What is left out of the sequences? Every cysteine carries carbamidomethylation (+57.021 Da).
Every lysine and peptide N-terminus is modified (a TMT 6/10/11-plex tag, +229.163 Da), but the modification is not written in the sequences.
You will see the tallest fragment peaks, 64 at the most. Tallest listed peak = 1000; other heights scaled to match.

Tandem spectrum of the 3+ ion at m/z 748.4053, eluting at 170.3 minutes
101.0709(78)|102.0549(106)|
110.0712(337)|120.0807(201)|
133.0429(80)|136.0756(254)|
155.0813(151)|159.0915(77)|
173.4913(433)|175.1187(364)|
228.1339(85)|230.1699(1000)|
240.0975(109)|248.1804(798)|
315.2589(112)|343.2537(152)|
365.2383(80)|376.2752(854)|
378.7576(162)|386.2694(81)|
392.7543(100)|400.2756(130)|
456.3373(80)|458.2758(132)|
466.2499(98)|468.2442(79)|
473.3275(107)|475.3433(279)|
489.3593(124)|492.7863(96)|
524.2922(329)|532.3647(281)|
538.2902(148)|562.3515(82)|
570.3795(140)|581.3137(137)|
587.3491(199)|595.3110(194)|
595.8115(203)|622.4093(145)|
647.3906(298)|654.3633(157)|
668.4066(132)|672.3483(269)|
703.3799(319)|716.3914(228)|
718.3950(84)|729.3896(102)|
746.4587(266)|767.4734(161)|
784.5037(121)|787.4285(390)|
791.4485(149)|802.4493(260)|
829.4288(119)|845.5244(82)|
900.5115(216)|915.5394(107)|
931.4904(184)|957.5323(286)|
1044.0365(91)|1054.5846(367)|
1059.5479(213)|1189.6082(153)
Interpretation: RWLVMCNPGLAEVIAER (0.99)
Molecular formula: C96[13C]4H164N27[15N]O26S2
Mass error: +1.0 ppm
Cleavages seen: 11 of 16
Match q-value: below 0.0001
Assigned peaks:
immonium E 102.0549
immonium C(cam) 133.0429
immonium W 159.0915
y1 175.1187
whole tag 230.1699
b1 386.2694
b4 2+ 392.7543
b5 2+ 458.2758
internal-PGLAE 468.2442
b6 2+ 538.2902
y5 587.3491
b7 2+ 595.3110
b7 2+ M+1 595.8115
b3-NH3 668.4066
b9 2+ 672.3483
y6 716.3914
b4-NH3 767.4734
b4 784.5037
y7 787.4285
y8 900.5115
b5 915.5394
y9 957.5323
y10 1054.5846
b7 1189.6082

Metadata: The biological material was derived from Sus scrofa domesticus. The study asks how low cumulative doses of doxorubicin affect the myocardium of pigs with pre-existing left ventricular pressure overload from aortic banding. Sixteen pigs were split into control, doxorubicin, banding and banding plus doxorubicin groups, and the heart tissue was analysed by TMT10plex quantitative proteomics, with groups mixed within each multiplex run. Recorded for this sample: strain: Large White; material: myocardial tissue. The peptides result from digestion with trypsin. Fragmentation by HCD; spectra measured on Orbitrap Fusion.